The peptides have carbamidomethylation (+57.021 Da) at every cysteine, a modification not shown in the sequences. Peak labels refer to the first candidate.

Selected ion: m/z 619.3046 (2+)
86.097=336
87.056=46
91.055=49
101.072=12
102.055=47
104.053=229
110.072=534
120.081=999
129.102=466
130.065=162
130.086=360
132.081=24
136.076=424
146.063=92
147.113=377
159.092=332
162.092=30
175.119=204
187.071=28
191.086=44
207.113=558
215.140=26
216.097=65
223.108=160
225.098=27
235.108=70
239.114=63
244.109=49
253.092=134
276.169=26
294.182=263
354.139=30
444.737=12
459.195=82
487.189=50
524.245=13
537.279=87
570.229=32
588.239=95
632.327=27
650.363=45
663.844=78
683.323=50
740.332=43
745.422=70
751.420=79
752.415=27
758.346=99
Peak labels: 86.097 = imm(L/I); 110.072 = imm(H); 120.081 = imm(F); 129.102 = y1-H2O; 130.086 = y1-NH3; 147.113 = y1; 159.092 = imm(W); 207.113 = a2; 215.140 = internal-TL; 225.098 = internal-DH-CO; 235.108 = b2; 239.114 = internal-HT; 244.109 = internal-GW; 253.092 = internal-DH; 276.169 = y2-H2O; 294.182 = y2; 354.139 = internal-DHT; 444.737 = y7(2+); 459.195 = a4; 487.189 = b4; 537.279 = y4; 570.229 = b5-H2O; 588.239 = b5; 650.363 = y5; 683.323 = b6-H2O; 740.332 = b7-H2O; 751.420 = y6; 758.346 = b7
Assignment: SFDHTLGWFK
Estimated probability: 99%
Mods: none
Molecular formula: C60H80N14O15
Calculated mass: 1236.5928 Da
Precursor error: +1.5 ppm
Order not fixed by the main ion series: S1-F2

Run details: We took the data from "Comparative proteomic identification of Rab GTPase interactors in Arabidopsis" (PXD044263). The sample material stems from Arabidopsis thaliana. The sample: strain: Col-0; material: roots; treatment: naphthyl acetic acid; dose: 5 µM; time: 3 days after treatment (17 days growth); medium: 0.3x Murashige and Skoog, 1% sucrose, liquid; extract: anti-GFP co-immunoprecipitation of crosslinked microsomes. Proteolytic enzyme: trypsin. Data acquired on Q Exactive.